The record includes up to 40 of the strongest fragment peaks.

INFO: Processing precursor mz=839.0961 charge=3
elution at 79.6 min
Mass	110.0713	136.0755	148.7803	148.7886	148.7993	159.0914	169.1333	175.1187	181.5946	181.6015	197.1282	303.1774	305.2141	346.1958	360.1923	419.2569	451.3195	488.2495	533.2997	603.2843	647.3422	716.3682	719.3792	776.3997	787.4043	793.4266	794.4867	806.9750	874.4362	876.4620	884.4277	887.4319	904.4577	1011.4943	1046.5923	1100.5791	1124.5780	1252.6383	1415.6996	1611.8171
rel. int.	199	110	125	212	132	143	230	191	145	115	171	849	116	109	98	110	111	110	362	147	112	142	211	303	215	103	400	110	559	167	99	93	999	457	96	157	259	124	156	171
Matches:
- (tmtpro)-NNWGQPVYQLHSAIGQDQR - almost certain, 99%
Theoretical neutral mass: 2514.2689 Da
Precursor error: -0.9 ppm
Bonds covered: 15 of 18
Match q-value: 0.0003
Protein's organism: Mus musculus
Peak assignments:
immonium H: 110.0713
immonium Y: 136.0755
immonium W: 159.0914
int PV-CO: 169.1333
y1: 175.1187
int PV: 197.1282
y2: 303.1774
intact tag: 305.2141
int PVY: 360.1923
b1: 419.2569
int QPVY: 488.2495
b2: 533.2997
y5: 603.2843
y6: 716.3682
b3: 719.3792
b4: 776.3997
y7: 787.4043
y8: 874.4362
a5: 876.4620
b5-NH3: 887.4319
b5: 904.4577
y9: 1011.4943
b7: 1100.5791
y10: 1124.5780
y11: 1252.6383
y12: 1415.6996
y14: 1611.8171

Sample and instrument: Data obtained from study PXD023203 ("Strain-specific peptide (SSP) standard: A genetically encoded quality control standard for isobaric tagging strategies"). Organism of origin: Mus musculus. Sample details: material: liver; mixed channels: liver from 8 mouse strains (129S1/SvImJ, A/J, C57BL/6J, CAST/EiJ, NOD/ShiLtJ, NZO/HlLtJ, PWK/PhJ, WSB/EiJ). Enzyme: trypsin. These are HCD spectra acquired on Orbitrap Eclipse.